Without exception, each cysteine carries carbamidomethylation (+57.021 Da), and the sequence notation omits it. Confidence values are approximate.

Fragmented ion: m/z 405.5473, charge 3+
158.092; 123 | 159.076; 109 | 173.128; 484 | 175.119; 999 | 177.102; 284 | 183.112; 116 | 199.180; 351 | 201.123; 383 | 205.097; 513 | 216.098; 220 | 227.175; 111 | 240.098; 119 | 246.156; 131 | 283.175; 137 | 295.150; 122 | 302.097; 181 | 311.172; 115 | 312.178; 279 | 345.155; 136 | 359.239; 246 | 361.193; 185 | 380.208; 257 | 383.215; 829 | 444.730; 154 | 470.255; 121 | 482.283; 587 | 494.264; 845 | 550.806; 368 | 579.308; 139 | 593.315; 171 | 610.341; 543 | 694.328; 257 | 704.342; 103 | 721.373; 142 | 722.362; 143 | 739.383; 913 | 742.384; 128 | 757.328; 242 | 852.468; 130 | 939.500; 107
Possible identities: {"FGASIEQVAHR": 0.99}
Chemical formula: C53H83N17O16
Calculated monoisotopic mass: 1213.6204 Da
Mass error: -0.2 ppm
Matched intensity: 66%
Bond coverage: 9 of 10
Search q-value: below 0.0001
From protein: DNA-binding protein, putative (SPO1090, Q5LUG4)
Taxon: Ruegeria pomeroyi
Measured neutral mass: 1213.620 Da
Stretches of unproven order: F1-G2
Peak identities: y1-NH3 158.092; int AS 159.076; int SI-CO 173.128; y1 175.119; a2 177.102; int SI-H2O 183.112; int SI 201.123; b2 205.097; int GAS 216.098; y2-NH3 295.150; y2 312.178; b4-H2O 345.155; y6-H2O(2+) 361.193; y3 383.215; y8(2+) 470.255; y4 482.283; y5-NH3 593.315; y5 610.341; y6-H2O 721.373; y6-NH3 722.362; y6 739.383; y7 852.468; y8 939.500

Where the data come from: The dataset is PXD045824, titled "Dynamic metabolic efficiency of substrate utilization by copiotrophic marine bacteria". Organisms in this study: Alteromonas macleodii and Ruegeria pomeroyi DSS-3. Experimental condition: strain: DSS-3; material: cells; medium: acetate. The proteins underwent trypsin digestion. Note that the instrument was Orbitrap Fusion.